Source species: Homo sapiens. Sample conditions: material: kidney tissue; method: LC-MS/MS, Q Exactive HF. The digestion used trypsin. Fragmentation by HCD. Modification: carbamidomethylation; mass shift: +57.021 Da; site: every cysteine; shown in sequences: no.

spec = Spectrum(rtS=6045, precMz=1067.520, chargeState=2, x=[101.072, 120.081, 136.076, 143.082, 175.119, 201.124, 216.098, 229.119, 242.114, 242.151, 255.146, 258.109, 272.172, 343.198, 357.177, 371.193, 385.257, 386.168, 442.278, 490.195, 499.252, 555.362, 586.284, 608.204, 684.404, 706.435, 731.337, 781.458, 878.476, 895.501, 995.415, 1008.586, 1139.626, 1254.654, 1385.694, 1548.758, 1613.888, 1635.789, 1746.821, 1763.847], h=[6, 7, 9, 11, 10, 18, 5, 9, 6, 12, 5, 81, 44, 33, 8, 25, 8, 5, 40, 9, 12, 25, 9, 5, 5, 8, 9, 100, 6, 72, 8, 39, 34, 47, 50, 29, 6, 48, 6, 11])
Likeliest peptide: AADIQSYMDMLNPELGLPR
Probability: 0.99
Alternative assignments: none in contention
Modified residues: none; Elemental formula: C92H148N24O30S2; Bond coverage: 17 of 18; Precursor neutral mass: 2133.025 Da; Order not fixed by the main ion series: none
What each peak is:
101.07: immonium Q
136.08: immonium Y
143.08: b2
175.12: y1
201.12: internal DI-CO
216.10: internal QS
229.12: internal DI
242.15: internal IQ
255.15: y2-NH3
258.11: b3
272.17: y2
343.20: a4
357.18: internal DIQ
371.19: b4
385.26: y3
442.28: y4
499.25: b5
555.36: y5
586.28: b6
684.40: y6
731.34: b7-H2O
781.46: y7
878.48: y8-NH3
895.50: y8
995.42: b9
1008.59: y9
1139.63: y10
1254.65: y11
1385.69: y12
1548.76: y13
1635.79: y14
1746.82: y15-NH3
1763.85: y15